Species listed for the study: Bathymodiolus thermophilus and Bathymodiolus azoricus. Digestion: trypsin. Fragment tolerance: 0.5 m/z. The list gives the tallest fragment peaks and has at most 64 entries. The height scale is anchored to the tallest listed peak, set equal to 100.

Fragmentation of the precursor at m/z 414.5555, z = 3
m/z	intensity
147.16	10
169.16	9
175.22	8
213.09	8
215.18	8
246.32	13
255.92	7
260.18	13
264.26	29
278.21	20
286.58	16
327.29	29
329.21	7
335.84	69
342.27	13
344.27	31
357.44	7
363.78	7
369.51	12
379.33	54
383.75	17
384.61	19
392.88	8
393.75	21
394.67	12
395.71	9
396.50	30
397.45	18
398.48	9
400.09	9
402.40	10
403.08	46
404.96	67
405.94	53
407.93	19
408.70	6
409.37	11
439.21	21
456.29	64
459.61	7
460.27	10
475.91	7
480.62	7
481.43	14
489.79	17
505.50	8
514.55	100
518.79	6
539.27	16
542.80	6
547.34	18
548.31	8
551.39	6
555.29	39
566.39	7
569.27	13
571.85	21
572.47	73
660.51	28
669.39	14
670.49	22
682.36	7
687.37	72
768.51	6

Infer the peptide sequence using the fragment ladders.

Precursor at m/z 414.5555 and 3+, hence neutral mass 1240.645 Da.

y series from the C-terminal end, starting value H2O + H+ (19.018):
y1 147.16: +128.14 = K/Q
y2 246.32: +99.16 = V
y3 409.37: +163.05 = Y
y4 572.47: +163.10 = Y
y5 687.37: +114.90 = D
MH+ exceeds the last y ion by 554.28, corresponding to an unread stretch

Start at 1.007 (a proton) and follow the b series from the N-terminus:
b? 342.27: +341.26 = an unread stretch
b? 456.29: +114.02 = N
b? 555.29: +99.00 = V
b? 670.49: +115.20 = D

Combined: <341.26>NVDYYV(K/Q). These steps give only the mass of each gap.

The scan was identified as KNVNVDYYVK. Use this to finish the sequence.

341.26: KNV, 341.206 by calculation
Calculated mass 1240.645 Da; observed 1240.645 Da.

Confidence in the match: high, 99%
Peak annotations: 147.16 is y1; 246.32 is y2; 409.37 is y3; 572.47 is y4; 687.37 is y5; 344.27 is y5++; 393.75 is y6++; 342.27 is b3; 456.29 is b4; 555.29 is b5; 278.21 is b5++; 670.49 is b6; 335.84 is b6++; 768.51 is y6-H2O; 439.21 is b4-NH3; 215.18 is a2